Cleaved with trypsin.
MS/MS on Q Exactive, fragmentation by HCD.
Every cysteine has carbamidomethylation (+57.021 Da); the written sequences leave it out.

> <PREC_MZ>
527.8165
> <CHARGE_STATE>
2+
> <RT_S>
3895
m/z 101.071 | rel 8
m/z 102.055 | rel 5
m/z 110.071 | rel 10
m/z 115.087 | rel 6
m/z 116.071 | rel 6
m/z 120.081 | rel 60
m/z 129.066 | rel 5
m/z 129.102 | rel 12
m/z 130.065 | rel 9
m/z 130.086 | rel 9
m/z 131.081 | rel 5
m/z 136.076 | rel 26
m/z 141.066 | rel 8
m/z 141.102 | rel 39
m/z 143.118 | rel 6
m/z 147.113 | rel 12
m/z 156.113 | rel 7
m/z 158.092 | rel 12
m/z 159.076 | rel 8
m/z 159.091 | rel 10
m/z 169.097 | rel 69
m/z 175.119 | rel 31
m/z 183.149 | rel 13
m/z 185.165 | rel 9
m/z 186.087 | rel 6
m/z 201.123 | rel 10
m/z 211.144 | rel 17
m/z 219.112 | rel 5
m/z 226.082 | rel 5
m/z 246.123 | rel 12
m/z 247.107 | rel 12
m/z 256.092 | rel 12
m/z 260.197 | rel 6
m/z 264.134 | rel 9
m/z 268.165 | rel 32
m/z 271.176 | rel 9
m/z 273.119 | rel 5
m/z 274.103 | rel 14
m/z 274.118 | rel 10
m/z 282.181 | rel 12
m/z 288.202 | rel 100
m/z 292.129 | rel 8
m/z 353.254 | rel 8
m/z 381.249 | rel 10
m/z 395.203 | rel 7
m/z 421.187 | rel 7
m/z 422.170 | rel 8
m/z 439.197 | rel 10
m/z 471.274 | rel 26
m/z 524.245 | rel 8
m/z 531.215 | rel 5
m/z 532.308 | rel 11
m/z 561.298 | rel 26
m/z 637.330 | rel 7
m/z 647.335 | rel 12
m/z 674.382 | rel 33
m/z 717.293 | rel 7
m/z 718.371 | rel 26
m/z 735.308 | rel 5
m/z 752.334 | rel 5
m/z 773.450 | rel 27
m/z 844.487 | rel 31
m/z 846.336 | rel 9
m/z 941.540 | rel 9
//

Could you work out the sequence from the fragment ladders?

The precursor at m/z 527.8165, charge 2+, has a neutral mass of 1053.618 Da.

y fragments, read from the C-terminus, starting with one water and one proton (19.018):
y1 175.119: +156.101 = R
y2 288.202: +113.083 = L/I
y 561.298: +273.096 = possibly C(+57.02) + L/I, or S + W
y 674.382: +113.084 = L/I
y 773.450: +99.068 = V
y 844.487: +71.037 = A
y 941.540: +97.053 = P
Between the last y ion and the whole peptide (MH+): 113.09 = L/I

With a proton (1.007) as the starting point, the b ladder from the N-terminus reads:
b2 211.144: +210.137 = possibly L/I + P
b3 282.181: +71.037 = A
b4 381.249: +99.068 = V

Together the steps give LPAVL[gap 273.096]LR, with each open stretch written as its mass. Read L as L or I.

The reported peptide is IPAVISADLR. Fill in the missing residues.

SAD weighs 273.096, for the gap of 273.096.
Calculated mass 1053.618 Da; observed 1053.618 Da.

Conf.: firm, 99%
Annotated peaks:
  158.092 y1-NH3
  175.119 y1
  183.149 a2
  211.144 b2
  256.092 int. SAD-H2O
  268.165 int. PAV
  271.176 y2-NH3
  274.103 int. SAD
  282.181 b3
  288.202 y2
  353.254 a4
  381.249 b4
  471.274 y9++
  561.298 y5
  674.382 y6
  773.450 y7
  844.487 y8
  941.540 y9
Probable co-eluting peptide: QYFANQIADSANIK (3+), giving y1 147.113, y2 260.197, b2 292.129, b3 439.197, y5 532.308, y6 647.335, y7 718.371, b6 752.334